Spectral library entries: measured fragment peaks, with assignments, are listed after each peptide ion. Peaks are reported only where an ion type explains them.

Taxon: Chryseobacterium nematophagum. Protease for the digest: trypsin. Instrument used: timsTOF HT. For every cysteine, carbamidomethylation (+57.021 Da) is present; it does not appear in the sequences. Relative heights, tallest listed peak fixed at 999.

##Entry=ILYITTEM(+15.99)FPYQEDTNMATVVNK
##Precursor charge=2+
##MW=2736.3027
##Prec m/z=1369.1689
Ion m/z,rel_int,assignment
261.153,318,y2
360.226,980,y3
459.295,568,y4
503.328,331,b4
560.346,759,y5
631.376,546,y6
687.408,310,b6-H2O
705.421,485,b6
834.465,315,b7
876.452,180,y8
977.519,205,y9
981.499,698,b8
1092.544,207,y10
1128.562,240,b9
1360.151,350,p-H2O++
1388.681,170,b11
1609.733,509,y14
2348.066,999,y20
2511.145,889,y21
Estimated confidence: very high, 99%

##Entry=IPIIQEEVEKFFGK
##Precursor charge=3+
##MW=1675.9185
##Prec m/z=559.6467
Ion m/z,rel_int,assignment
498.271,67,y4
553.647,32,p-H2O+++
581.323,59,b10-H2O++
612.293,37,y10-NH3++
612.798,42,y10-NH3++ isotope
620.811,59,y10++
694.412,26,b6
710.372,38,int. PIIQEE
725.387,27,y12-NH3++
755.405,68,y6
773.913,27,y13-NH3++
782.439,35,y13++
854.479,144,y7
1112.566,205,y9
1222.609,164,y10-H2O
1353.701,397,y11
1466.791,145,y12
1563.845,999,y13
1676.937,147,p
Estimated confidence: very high, 99%

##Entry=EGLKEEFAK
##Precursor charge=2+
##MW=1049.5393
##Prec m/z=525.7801
Ion m/z,rel_int,assignment
258.145,55,int. KE
365.216,121,y3
387.187,66,int. KEE
388.149,82,int. EEF-H2O
406.162,126,int. EEF
428.250,95,b4
461.255,228,y8++
476.251,56,y4-H2O
494.261,230,y4
539.280,349,b5-H2O
557.296,162,b5
605.293,584,y5-H2O
623.303,605,y5
668.327,576,b6-H2O
686.343,282,b6
751.403,837,y6
805.415,106,a7
815.396,126,b7-H2O
833.404,275,b7
876.444,55,a8
904.444,204,b8
921.506,380,y8
1050.547,999,p
Estimated confidence: very high, 99%

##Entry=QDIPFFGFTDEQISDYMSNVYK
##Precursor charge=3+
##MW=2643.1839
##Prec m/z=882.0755
Ion m/z,rel_int,assignment
310.177,120,y2
357.179,252,b3
373.137,67,int. DEQ
409.246,64,y3
449.219,61,int. PFFG
523.286,170,y4
596.285,61,int. PFFGF
601.296,135,b5
730.358,88,b6-H2O
741.358,275,y6
748.366,319,b6
787.364,57,b7-H2O
805.387,218,b7
838.373,67,y14-NH3++
904.419,204,y7
952.457,313,b8
1019.450,245,y8
1106.481,999,y9
1219.562,177,y10
1297.568,92,b11
1407.636,90,b12-H2O
1425.638,186,b12
1538.720,129,b13
1692.755,82,y14
1878.827,79,y16-H2O
2043.891,74,y17
2270.002,89,y19-H2O
2288.023,371,y19
Estimated confidence: very high, 98%